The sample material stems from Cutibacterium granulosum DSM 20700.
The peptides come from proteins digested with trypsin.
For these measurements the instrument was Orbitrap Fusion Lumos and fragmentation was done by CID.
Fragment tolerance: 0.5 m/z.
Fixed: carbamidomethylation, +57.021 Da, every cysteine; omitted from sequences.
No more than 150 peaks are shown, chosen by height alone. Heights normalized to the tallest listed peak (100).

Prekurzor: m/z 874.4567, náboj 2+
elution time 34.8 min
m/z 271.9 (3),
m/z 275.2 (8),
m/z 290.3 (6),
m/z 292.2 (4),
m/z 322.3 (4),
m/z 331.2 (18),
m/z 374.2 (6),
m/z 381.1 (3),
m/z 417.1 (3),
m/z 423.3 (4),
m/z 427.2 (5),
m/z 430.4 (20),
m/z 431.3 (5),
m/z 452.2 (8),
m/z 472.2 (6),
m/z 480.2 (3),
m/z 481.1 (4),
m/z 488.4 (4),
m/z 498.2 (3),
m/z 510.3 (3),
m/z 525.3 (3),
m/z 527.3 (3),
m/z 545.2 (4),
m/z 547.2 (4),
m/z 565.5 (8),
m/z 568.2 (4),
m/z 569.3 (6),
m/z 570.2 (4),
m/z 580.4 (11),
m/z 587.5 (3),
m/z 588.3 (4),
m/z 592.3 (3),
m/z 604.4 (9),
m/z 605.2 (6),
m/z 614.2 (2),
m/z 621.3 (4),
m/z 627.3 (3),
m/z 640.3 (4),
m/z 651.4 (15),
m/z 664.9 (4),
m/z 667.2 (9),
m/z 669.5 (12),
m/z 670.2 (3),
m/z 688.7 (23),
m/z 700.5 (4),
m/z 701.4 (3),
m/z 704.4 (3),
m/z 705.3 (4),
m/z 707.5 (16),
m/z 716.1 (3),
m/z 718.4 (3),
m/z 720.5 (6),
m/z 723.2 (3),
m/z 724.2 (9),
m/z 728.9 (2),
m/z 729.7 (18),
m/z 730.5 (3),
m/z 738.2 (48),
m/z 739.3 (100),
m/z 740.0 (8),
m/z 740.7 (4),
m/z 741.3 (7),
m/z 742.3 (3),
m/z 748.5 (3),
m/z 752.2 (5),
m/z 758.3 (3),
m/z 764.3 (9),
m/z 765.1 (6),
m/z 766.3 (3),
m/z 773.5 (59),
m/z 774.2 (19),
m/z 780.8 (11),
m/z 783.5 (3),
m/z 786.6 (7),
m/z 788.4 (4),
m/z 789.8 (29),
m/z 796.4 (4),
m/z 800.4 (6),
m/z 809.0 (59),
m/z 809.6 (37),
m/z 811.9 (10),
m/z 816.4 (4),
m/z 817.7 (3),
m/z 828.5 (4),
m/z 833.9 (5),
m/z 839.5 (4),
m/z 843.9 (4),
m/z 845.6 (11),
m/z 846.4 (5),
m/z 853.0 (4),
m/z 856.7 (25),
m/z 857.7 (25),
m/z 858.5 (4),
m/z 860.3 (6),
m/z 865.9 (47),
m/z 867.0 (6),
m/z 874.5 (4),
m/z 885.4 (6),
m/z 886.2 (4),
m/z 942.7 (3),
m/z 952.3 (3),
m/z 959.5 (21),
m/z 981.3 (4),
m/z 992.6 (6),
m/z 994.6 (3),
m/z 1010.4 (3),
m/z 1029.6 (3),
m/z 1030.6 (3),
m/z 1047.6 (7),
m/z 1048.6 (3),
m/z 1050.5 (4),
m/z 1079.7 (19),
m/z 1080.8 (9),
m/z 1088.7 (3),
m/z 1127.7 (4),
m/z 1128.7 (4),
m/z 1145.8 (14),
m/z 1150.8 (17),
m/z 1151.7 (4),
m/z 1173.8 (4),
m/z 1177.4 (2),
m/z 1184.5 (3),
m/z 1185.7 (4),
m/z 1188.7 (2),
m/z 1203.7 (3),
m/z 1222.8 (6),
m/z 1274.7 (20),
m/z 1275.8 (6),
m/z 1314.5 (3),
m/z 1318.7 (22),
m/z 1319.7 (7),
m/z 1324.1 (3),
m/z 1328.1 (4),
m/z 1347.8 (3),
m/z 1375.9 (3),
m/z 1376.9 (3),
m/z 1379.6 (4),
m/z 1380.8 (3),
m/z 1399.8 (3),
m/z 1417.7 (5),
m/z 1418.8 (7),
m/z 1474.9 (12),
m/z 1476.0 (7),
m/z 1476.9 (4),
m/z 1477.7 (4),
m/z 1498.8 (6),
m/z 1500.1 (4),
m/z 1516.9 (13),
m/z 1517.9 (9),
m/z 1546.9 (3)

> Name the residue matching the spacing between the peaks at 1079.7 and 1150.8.
The step is 71.1; alanine (A) has residue mass 71.0 and matches it.

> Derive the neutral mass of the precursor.
Take the m/z, subtract 1.00728, multiply what remains by 2, and you get 1746.899 Da.

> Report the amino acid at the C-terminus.
Arginine, R.

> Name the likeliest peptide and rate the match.
VATPGTAASM[Oxidation]GSSAIVVGR
Assignment confidence: confident, 99%
Alternative assignments: none found

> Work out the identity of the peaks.
mz,ion
331.2,y(3)+
430.4,y(4)+
431.3,y(4)+ 13C
527.3,b(6)+
580.4,b(7)-H2O+
651.4,b(8)-H2O+
669.5,b(8)+
739.3,y(16)++
789.8,y(17)++
845.6,y(9)+
846.4,y(9)+ 13C
865.9,precursor-H2O++
992.6,y(10)+
1029.6,b(12)-H2O+
1030.6,b(12)-H2O+ 13C
1047.6,b(12)+
1048.6,b(12)+ 13C
1079.7,y(11)+
1080.8,y(11)+ 13C
1150.8,y(12)+
1151.7,y(12)+ 13C
1203.7,y(13)-H2O+
1318.7,b(15)+
1319.7,b(15)+ 13C
1399.8,b(16)-H2O+
1516.9,b(17)+
1517.9,b(17)+ 13C

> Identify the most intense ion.
Identity of m/z 739.3: y(16)++ - the last 16 residues (PGTAASMGSSAIVVGR), charge 2+.

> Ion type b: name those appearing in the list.
b6, b8, b12, b15 and b17.